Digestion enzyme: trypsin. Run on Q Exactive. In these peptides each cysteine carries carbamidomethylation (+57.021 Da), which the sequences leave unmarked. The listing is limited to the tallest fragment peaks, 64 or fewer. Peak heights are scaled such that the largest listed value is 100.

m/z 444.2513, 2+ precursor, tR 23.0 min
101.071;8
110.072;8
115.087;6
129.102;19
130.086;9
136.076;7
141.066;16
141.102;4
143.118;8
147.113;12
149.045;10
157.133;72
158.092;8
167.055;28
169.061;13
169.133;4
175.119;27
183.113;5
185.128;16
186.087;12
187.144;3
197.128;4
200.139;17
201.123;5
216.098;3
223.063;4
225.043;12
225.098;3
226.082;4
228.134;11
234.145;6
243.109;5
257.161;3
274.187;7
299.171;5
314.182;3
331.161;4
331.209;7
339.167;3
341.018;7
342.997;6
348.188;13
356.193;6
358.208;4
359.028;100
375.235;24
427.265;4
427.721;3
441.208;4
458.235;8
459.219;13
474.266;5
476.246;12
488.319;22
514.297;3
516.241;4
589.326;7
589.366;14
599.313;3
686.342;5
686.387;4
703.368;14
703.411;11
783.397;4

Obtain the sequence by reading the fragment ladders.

The neutral mass of the precursor (m/z 444.2513, 2+) is 886.488 Da.

y ions, from the C-terminus, starting at water plus a proton (19.018):
y1 147.113: +128.095 = K
y2 234.145: +87.032 = S
y3 348.188: +114.043 = N
y4 476.246: +128.058 = Q
y5 589.326: +113.080 = L/I
y6 703.368: +114.042 = N
The whole peptide (MH+) lies 184.13 above the last y ion, matching a mass that would fit A + L/I

b series, read from the N-terminus, starting from a proton (1.007):
b2 185.128: +184.121 = a mass that would fit A + L/I
b3 299.171: +114.043 = N

Putting the steps together: [184.121]NLQNSK. This is not a full sequence. Read L as L or I.

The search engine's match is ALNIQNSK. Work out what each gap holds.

The gap of 184.121 is AL, calculated 184.121.
The whole peptide comes to 886.487 Da, against 886.488 measured.

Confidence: 0.99
Peak annotations:
157.133 a2
129.102 y1-H2O
185.128 b2
703.368 y6
348.188 y3
459.219 y4-NH3
476.246 y4
147.113 y1
130.086 y1-NH3
458.235 y4-H2O
101.071 immonium Q
589.326 y5
234.145 y2
356.193 int(NIQ)
299.171 b3
686.342 y6-NH3
331.161 y3-NH3